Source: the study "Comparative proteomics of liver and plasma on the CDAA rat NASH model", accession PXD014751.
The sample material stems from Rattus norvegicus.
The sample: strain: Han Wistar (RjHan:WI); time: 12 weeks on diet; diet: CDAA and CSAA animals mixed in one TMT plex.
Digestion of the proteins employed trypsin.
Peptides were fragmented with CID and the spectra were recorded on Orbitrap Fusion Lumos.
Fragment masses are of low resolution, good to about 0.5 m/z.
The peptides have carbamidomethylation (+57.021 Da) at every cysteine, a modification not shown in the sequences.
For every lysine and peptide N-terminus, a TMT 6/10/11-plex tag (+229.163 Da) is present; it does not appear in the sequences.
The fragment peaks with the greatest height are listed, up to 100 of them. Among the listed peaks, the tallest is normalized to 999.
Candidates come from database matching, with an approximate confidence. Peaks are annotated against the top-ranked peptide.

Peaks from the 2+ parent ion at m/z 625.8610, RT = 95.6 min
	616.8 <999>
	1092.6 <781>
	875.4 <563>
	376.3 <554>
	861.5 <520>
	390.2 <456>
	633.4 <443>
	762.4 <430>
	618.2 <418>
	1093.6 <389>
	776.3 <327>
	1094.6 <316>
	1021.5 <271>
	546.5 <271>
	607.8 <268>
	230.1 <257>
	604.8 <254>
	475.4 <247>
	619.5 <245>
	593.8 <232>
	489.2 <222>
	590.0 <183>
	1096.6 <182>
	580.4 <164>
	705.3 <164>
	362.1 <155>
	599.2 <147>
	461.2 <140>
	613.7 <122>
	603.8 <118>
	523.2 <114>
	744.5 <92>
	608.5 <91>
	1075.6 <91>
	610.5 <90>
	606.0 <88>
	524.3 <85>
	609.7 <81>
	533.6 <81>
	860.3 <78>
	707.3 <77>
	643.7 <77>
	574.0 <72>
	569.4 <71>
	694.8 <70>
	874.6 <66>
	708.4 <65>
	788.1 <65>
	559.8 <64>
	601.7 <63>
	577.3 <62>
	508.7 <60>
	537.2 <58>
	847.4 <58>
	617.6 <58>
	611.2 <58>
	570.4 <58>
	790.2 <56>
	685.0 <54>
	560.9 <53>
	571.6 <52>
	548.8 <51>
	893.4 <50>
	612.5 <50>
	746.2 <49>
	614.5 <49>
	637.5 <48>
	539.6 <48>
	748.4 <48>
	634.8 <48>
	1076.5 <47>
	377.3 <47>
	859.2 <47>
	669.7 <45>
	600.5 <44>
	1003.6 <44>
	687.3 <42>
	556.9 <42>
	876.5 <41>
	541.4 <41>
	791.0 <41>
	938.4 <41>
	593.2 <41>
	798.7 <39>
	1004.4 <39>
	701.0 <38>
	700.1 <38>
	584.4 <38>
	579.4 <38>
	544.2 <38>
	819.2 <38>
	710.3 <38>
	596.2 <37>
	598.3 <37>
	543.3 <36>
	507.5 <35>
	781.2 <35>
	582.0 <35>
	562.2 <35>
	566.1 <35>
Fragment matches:
376.3,y1
475.4,y2
546.5,y3
633.4,y4
762.4,y5
861.5,y6
390.2,b1
489.2,b2
618.2,b3
705.3,b4
776.3,b5
875.4,b6
744.5,y5-H2O
687.3,b4-H2O
362.1,a1
461.2,a2
748.4,a5
847.4,a6
616.8,p-H2O++
377.3,y1 13C
876.5,b6 13C
Sequences that fit: {"CVESAVK": 0.98}
Chemical formula: C48[13C]8H97N11[15N]2O16S
Calculated monoisotopic mass: 1249.7106 Da
Mass error: -2.5 ppm
Matched intensity: 46%
Cleavages seen: 6 of 6
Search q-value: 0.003
From protein: Glutathione S-transferase alpha-3 (Gsta3, P04904)
Position in protein: 212-218
Residues the ladder does not order: none